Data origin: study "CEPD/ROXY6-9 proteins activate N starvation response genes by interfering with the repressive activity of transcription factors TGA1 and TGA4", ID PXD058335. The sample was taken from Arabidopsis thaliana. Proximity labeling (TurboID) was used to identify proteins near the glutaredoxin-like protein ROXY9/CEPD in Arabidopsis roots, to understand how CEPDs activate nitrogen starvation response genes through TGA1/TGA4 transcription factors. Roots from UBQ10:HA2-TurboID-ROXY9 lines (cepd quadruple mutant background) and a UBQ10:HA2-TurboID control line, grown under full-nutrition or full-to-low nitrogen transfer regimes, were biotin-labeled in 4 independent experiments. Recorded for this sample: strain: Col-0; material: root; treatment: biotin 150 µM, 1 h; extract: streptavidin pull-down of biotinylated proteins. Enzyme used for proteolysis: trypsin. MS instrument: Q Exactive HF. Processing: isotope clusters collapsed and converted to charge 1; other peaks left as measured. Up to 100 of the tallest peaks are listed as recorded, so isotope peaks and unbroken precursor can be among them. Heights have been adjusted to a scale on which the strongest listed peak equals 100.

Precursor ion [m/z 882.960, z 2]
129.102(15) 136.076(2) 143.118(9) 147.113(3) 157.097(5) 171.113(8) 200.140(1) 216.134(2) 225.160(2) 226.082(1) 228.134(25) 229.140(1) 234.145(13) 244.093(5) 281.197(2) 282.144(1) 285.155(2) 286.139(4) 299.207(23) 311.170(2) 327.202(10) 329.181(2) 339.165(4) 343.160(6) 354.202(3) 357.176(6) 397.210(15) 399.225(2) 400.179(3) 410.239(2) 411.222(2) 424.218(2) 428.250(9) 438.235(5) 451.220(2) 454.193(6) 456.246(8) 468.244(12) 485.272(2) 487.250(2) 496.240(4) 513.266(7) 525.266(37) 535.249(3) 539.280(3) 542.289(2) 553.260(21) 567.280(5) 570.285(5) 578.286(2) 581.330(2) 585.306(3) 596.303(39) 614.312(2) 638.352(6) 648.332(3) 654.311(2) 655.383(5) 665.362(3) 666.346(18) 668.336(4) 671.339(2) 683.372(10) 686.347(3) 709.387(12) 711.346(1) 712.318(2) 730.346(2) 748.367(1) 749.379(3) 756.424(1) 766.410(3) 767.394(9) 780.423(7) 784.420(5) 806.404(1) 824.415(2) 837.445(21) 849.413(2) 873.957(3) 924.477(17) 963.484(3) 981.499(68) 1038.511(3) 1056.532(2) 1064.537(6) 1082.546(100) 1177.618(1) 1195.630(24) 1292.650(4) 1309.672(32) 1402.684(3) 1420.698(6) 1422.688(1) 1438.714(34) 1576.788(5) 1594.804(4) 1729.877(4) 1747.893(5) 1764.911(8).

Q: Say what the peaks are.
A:
- 129.102: y1-H2O
- 136.076: immonium Y
- 143.118: a2
- 147.113: y1
- 157.097: GV internal
- 171.113: b2
- 200.140: a3
- 216.134: y2-H2O
- 226.082: EN-H2O internal
- 228.134: b3
- 229.140: b3 iso1
- 234.145: y2
- 244.093: EN internal
- 286.139: GVE internal
- 299.207: a4
- 311.170: NLT-H2O internal
- 327.202: b4
- 329.181: NLT internal
- 339.165: ENL-H2O internal
- 343.160: VEN internal
- 357.176: ENL internal
- 397.210: y3
- 399.225: IGVE internal
- 400.179: GVEN internal
- 428.250: a5
- 438.235: b5-H2O
- 451.220: y4-NH3
- 456.246: b5
- 468.244: y4
- 525.266: y5
- 542.289: a6
- 553.260: b6-NH3
- 570.285: b6
- 596.303: y6
- 665.362: b7-H2O
- 666.346: b7-NH3
- 683.372: b7
- 709.387: y7
- 711.346: y15-NH3^2
- 756.424: a8
- 766.410: b8-H2O
- 767.394: b8-NH3
- 780.423: y8
- 784.420: b8
- 824.415: b9-NH3
- 837.445: y9
- 873.957: precursor-H2O^2
- 924.477: y10
- 963.484: y11-H2O
- 981.499: y11
- 1038.511: b12-H2O
- 1056.532: b12
- 1064.537: y12-H2O
- 1082.546: y12
- 1177.618: y13-H2O
- 1195.630: y13
- 1292.650: y14-NH3
- 1309.672: y14
- 1420.698: y15-H2O
- 1438.714: y15
- 1576.788: y17-H2O
- 1594.804: y17
- 1764.911: precursor

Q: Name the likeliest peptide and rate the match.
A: GIGVENLTGSGAIAGAYSK
Probability correct: 99%
Not ruled out: n/a

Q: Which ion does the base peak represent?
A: The peak at m/z 1082.546 comes from y12, that is, the last 12 residues (TGSGAIAGAYSK), charge 1+.

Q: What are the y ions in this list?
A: y1, y2, y3, y4, y5, y6, y7, y8, y9, y10, y11, y12, y13, y14, y15 and y17.